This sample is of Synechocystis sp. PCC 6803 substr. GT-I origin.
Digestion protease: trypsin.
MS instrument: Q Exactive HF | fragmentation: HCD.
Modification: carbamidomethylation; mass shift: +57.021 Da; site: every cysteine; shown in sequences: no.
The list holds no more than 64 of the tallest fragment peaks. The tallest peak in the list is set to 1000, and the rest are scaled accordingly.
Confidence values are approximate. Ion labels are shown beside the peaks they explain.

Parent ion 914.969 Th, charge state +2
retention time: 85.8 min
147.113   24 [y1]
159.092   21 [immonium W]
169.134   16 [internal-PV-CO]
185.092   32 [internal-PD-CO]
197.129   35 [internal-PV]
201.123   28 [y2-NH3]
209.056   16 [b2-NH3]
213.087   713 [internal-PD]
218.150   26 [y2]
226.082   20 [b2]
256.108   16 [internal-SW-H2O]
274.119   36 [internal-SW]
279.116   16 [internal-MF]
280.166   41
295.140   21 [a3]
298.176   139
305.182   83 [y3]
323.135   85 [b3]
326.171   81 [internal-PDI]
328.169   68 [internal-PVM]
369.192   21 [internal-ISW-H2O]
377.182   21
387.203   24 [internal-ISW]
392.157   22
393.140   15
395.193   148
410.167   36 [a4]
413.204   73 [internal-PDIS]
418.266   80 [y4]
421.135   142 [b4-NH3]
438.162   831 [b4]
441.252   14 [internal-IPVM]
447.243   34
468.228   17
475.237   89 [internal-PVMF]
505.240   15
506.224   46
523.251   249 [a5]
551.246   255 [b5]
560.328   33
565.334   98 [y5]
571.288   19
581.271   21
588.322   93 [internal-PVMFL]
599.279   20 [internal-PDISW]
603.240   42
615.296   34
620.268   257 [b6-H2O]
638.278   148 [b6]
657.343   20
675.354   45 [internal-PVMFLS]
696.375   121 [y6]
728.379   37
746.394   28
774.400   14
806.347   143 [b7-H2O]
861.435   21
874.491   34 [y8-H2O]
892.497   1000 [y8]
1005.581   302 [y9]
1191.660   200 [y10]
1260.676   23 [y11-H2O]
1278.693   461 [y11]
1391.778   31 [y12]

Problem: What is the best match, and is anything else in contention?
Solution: [-17.0265]-QNPDISWIPVMFLSAK
How sure: 99%
Not ruled out: none close

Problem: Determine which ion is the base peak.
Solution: m/z 892.497 is assigned as y8, that is, the last 8 residues (PVMFLSAK), charge 1+.

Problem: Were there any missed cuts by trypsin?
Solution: None present.